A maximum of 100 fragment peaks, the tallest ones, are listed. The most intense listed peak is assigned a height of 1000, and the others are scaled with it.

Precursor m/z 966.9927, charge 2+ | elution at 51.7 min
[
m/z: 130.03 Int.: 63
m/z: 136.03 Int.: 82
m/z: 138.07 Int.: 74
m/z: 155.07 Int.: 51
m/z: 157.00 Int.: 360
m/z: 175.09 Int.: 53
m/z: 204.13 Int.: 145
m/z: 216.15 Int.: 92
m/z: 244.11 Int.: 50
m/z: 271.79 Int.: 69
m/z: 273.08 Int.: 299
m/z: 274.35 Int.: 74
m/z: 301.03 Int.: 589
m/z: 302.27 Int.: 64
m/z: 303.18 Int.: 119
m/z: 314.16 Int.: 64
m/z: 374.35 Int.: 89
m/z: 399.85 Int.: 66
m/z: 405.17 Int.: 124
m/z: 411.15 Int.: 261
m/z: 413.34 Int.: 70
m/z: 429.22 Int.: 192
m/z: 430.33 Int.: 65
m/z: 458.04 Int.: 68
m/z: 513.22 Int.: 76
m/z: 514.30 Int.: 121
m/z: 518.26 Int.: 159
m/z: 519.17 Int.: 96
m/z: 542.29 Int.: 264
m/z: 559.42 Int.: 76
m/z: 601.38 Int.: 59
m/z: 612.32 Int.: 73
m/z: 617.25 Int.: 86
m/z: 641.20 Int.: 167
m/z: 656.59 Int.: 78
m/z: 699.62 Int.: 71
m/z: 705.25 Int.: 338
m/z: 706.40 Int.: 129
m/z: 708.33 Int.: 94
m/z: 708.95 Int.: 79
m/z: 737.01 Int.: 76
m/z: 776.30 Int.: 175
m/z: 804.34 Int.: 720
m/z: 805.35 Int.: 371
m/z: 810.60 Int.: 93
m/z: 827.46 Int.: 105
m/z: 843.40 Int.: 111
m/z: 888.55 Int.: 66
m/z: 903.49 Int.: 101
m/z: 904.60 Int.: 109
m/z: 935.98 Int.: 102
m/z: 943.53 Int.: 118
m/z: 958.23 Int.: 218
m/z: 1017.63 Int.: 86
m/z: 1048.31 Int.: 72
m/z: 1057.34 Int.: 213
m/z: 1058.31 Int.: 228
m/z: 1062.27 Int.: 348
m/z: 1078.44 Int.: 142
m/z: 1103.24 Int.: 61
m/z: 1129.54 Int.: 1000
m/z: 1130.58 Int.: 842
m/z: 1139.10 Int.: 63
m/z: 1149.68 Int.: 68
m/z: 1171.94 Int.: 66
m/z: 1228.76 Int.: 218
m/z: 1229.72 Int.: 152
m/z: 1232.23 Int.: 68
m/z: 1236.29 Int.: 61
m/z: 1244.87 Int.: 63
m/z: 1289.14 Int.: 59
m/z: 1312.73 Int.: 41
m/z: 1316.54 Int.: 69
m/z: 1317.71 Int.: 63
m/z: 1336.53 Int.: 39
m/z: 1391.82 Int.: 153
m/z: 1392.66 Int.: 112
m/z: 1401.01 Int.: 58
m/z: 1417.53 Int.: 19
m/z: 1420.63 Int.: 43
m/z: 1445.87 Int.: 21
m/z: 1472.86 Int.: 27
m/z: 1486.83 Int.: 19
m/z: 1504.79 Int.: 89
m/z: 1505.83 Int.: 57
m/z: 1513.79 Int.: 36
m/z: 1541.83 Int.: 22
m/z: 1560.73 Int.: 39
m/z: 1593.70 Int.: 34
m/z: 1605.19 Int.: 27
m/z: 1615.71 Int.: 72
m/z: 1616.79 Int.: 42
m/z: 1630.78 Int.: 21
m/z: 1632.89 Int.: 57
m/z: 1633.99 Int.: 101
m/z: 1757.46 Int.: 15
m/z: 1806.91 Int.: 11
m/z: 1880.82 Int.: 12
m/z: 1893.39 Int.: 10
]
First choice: HYQLYVPESAQVGSAVGK
Confidence: 99%
Molecular formula: C87H133N23O27; Theoretical neutral mass: 1931.9741 Da; Matched intensity: 60%; Bonds covered: 11 of 17; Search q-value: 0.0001; Measured neutral mass: 1931.971 Da; Order taken from the database: H1-Y2, P7-E8, S9-Q11, G13-S14, G17-K18
Peak annotations: y2 = 204.13 | y3 = 303.18 | y4 = 374.35 | y6 = 518.26 | y7 = 617.25 | y10 = 903.49 | y12 = 1129.54 | y13 = 1228.76 | y14 = 1391.82 | y15 = 1504.79 | y16 = 1632.89 | b2 = 301.03 | b3 = 429.22 | b4 = 542.29 | b5 = 705.25 | b6 = 804.34 | b11 = 1316.54 | b12++ = 708.33 | b15 = 1630.78 | y1-NH3 = 130.03 | y15-H2O = 1486.83 | b3-H2O = 411.15 | b14-H2O = 1541.83 | a2 = 273.08 | a4 = 514.30 | a6 = 776.30 | p-H2O++ = 958.23 | immonium Y = 136.03 | b3 isotope = 430.33 | b5 isotope = 706.40 | b6 isotope = 805.35 | y12 isotope = 1130.58 | y13 isotope = 1229.72 | b11 isotope = 1317.71 | y14 isotope = 1392.66 | y15 isotope = 1505.83

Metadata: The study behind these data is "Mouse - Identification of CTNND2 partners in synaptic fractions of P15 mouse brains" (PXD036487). The analysed material came from Mus musculus. Recorded for this sample: strain: Swiss; material: brain synaptic membrane fraction; time: postnatal day 15. Proteins were digested with trypsin. Instrument: Orbitrap Fusion (fragmentation by HCD). Expect fragment mass errors of up to 0.5 m/z.